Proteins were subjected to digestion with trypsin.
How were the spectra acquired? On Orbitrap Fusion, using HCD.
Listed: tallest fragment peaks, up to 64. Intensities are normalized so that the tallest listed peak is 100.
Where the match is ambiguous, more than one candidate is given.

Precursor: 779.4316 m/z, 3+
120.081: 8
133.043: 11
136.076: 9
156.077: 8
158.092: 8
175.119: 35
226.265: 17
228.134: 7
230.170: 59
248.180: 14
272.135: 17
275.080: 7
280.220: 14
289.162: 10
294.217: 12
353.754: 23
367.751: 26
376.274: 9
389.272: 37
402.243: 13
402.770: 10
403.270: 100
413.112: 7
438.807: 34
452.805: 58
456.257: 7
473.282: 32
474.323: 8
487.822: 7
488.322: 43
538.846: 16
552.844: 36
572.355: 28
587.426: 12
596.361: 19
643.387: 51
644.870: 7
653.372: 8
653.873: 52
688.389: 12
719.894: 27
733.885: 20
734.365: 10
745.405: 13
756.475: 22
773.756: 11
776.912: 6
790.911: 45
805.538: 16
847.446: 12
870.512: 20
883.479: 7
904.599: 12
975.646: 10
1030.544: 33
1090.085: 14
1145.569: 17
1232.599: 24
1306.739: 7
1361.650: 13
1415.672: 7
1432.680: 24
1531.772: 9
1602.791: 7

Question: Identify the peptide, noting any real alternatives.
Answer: [TMT6plex]-K[TMT6plex]FAVAESDC[Carbamidomethyl]NLAVALNR (prob. 99%)

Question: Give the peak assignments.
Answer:
403.270  b3^2+
230.170  cleaved tag
452.805  b4^2+
653.873  b8^2+
643.387  y6
790.911  b10^2+
488.322  b5^2+
552.844  b6^2+
175.119  y1
1030.544  y9
473.282  y4
572.355  y5
367.751  b2^2+
1232.599  y11
1432.680  y13
756.475  y7
733.885  b9^2+
870.512  y8
596.361  b7^2+
272.135  y2-17
1145.569  y10
805.538  b3
1361.650  y12
402.243  y3
587.426  b1
847.446  b11^2+
294.217  b1^2+
904.599  b4
133.043  Imm-C(cam)
773.756  precursor-17^3+
975.646  b5
289.162  y2
158.092  y1-17
120.081  Imm-F
228.134  internal NL
1306.739  b8
644.870  b8-18^2+
1602.791  y15
1415.672  y13-17
456.257  y4-17
275.080  internal C[Carbamidomethyl]N